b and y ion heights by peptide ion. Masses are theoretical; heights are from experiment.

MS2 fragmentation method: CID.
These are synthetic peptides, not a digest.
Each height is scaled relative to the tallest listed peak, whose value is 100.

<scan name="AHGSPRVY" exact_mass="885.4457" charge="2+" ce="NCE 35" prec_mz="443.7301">
<mz_values>182.081 209.103 266.125 303.659 339.682 353.157 408.212 437.251 534.303 621.336 678.357 705.379</mz_values>
<intensity_values>6 59 6 3 3 12 79 2 11 10 100 4</intensity_values>
<annotation>"y1" "b2" "b3" "b6^2" "y6^2" "b4" "y7^2" "y3" "y4" "y5" "y6" "b7"</annotation>
</scan>

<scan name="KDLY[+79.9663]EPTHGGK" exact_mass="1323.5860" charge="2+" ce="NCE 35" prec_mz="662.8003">
<mz_values>204.134 244.129 261.156 357.213 363.182 398.215 413.673 464.197 484.697 499.262 532.726 541.239 561.237 589.748 596.315 598.753 600.243 725.358 729.286 927.386 968.387 1064.445 1081.471 1121.466 1178.488 1196.498</mz_values>
<intensity_values>1 7 19 12 3 20 1 1 7 4 9 10 15 30 83 100 25 23 61 20 31 33 47 8 19 67</intensity_values>
<annotation>"y2" "b2" "y3" "b3" "y7^2" "y4" "b6^2" "b7^2" "y8^2" "y5" "b8^2" "y9^2" "b9^2" "b10^2" "y6" "y10^2" "b4" "y7" "b5" "b7" "y8" "b8" "y9" "b9" "b10" "y10"</annotation>
</scan>

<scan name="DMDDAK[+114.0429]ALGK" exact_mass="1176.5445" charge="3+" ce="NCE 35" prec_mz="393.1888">
<mz_values>147.113 159.113 204.134 247.075 315.700 317.218 351.219 362.102 388.255 408.732 431.174 466.246 477.129 487.716 516.227 531.766 548.166 630.393 701.430 861.341</mz_values>
<intensity_values>5 3 12 11 10 10 15 12 15 5 5 100 12 11 9 26 6 2 2 1</intensity_values>
<annotation>"y1" "y3^2" "y2" "b2" "y5^2" "y3" "y6^2" "b3" "y4" "y7^2" "b7^2" "y8^2" "b4" "b8^2" "b9^2" "y9^2" "b5" "y5" "y6" "b7"</annotation>
</scan>

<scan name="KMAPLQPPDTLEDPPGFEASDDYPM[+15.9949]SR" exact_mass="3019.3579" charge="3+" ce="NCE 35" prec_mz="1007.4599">
<mz_values>506.239 541.317 669.375 718.858 744.309 767.385 784.329 792.835 844.422 850.349 899.356 914.870 917.956 971.412 978.508 982.477 986.388 1057.426 1061.512 1079.555 1119.025 1176.539 1186.468 1192.639 1240.531 1258.070 1321.682 1333.536 1345.600 1381.119 1390.558 1423.630 1436.709 1487.611 1584.663 1699.690</mz_values>
<intensity_values>9 2 32 1 2 3 7 100 3 10 4 2 8 2 2 7 10 8 3 2 2 60 8 2 2 14 7 2 4 1 2 1 37 5 9 1</intensity_values>
<annotation>"y4" "b5" "b6" "b13^2" "y13^2" "b14^2" "y6" "y14^2" "b16^2" "y15^2" "y7" "y16^2" "b17^2" "y17^2" "b9" "b18^2" "y8" "y9" "b20^2" "b10" "b21^2" "b22^2" "y10" "b11" "y22^2" "b23^2" "b12" "y11" "y24^2" "y25^2" "y12" "b26^2" "b13" "y13" "y14" "y15"</annotation>
</scan>

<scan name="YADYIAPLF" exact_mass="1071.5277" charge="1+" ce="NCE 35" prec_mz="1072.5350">
<mz_values>350.135 376.223 447.260 513.198 560.344 626.282 697.319 723.408 794.372 907.456</mz_values>
<intensity_values>5 15 28 2 4 12 100 2 6 42</intensity_values>
<annotation>"b3" "y3" "y4" "b4" "y5" "b5" "b6" "y6" "b7" "b8"</annotation>
</scan>

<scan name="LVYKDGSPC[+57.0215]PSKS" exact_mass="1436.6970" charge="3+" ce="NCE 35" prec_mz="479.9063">
<mz_values>209.618 213.160 338.160 376.223 382.203 418.230 430.729 467.700 510.745 531.748 578.260 602.787 613.280 662.814 666.834 675.313 676.366 763.398</mz_values>
<intensity_values>2 18 55 1 4 37 3 4 21 2 3 1 100 11 3 5 3 20</intensity_values>
<annotation>"y4^2" "b2" "y6^2" "b3" "b7^2" "y4" "b8^2" "y9^2" "b9^2" "y10^2" "y5" "b11^2" "y11^2" "y12^2" "b12^2" "y6" "b6" "b7"</annotation>
</scan>

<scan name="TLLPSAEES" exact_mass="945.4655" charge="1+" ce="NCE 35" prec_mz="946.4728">
<mz_values>512.308 583.345 619.257 712.388 732.341 841.430</mz_values>
<intensity_values>4 8 100 17 32 96</intensity_values>
<annotation>"b5" "b6" "y6" "b7" "y7" "b8"</annotation>
</scan>

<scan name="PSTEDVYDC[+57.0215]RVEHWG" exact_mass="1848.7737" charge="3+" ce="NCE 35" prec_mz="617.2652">
<mz_values>185.092 262.119 286.140 314.148 392.198 399.178 415.182 472.214 528.220 530.209 627.289 629.278 660.793 661.788 718.307 726.309 782.828 783.390 792.341 794.838 833.352 876.868 887.878 907.368 943.420 1058.447 1322.568 1451.611</mz_values>
<intensity_values>2 10 4 2 2 7 5 63 11 40 5 6 38 8 38 11 21 21 4 52 100 80 2 23 6 4 1 1</intensity_values>
<annotation>"b2" "y2" "b3" "y5^2" "y6^2" "y3" "b4" "y7^2" "y4" "b5" "y5" "b6" "y10^2" "b11^2" "y11^2" "b12^2" "y12^2" "y6" "b7" "b13^2" "y13^2" "y14^2" "b14^2" "b8" "y7" "y8" "b11" "b12"</annotation>
</scan>